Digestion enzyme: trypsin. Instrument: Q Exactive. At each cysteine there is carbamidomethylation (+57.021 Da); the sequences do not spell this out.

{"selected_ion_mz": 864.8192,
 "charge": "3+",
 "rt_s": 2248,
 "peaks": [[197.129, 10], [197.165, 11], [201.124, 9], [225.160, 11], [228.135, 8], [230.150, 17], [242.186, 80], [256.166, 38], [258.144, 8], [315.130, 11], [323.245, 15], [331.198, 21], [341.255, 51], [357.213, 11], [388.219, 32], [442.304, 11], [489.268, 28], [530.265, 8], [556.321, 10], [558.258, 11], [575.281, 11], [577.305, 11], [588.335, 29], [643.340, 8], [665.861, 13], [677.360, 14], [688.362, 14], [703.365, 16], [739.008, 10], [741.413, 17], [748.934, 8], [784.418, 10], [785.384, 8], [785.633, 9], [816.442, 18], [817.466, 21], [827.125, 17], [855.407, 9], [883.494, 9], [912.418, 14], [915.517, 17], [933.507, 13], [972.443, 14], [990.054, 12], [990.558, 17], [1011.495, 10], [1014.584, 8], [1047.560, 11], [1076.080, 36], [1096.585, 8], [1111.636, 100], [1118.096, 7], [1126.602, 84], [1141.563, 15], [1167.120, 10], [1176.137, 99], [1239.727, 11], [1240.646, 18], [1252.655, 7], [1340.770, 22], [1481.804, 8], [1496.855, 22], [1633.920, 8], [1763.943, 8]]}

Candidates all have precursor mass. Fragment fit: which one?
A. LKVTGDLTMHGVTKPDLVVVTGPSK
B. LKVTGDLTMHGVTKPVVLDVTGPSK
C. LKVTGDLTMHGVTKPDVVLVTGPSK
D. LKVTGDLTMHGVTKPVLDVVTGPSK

Result: B, LKVTGDLTMHGVTKPVVLDVTGPSK. The number of matched b and y ions is 28 for A, 31 for B, 28 for C and 29 for D.

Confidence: 0.99
Marked peaks: [(197.129, "PV internal"), (201.124, "VT internal"), (225.160, "b2-NH3"), (230.150, "TK internal"), (242.186, "b2"), (258.144, "VTG internal"), (323.245, "b3-H2O"), (331.198, "y3"), (341.255, "b3"), (388.219, "y4"), (442.304, "b4"), (489.268, "y5"), (556.321, "y11²⁺"), (577.305, "b11²⁺"), (588.335, "y6"), (677.360, "b13²⁺"), (703.365, "y7"), (741.413, "b14²⁺"), (748.934, "y15²⁺"), (816.442, "y8"), (817.466, "y16²⁺"), (827.125, "y24³⁺"), (915.517, "y9"), (933.507, "y18²⁺"), (990.054, "y19²⁺"), (990.558, "y19²⁺ M+1"), (1014.584, "y10"), (1047.560, "y20²⁺"), (1076.080, "y21²⁺"), (1096.585, "b10"), (1111.636, "y11"), (1118.096, "y22-NH3²⁺"), (1126.602, "y22²⁺"), (1167.120, "y23-H2O²⁺"), (1176.137, "y23²⁺"), (1239.727, "y12"), (1252.655, "b12"), (1340.770, "y13"), (1481.804, "b14"), (1496.855, "y15"), (1633.920, "y16")]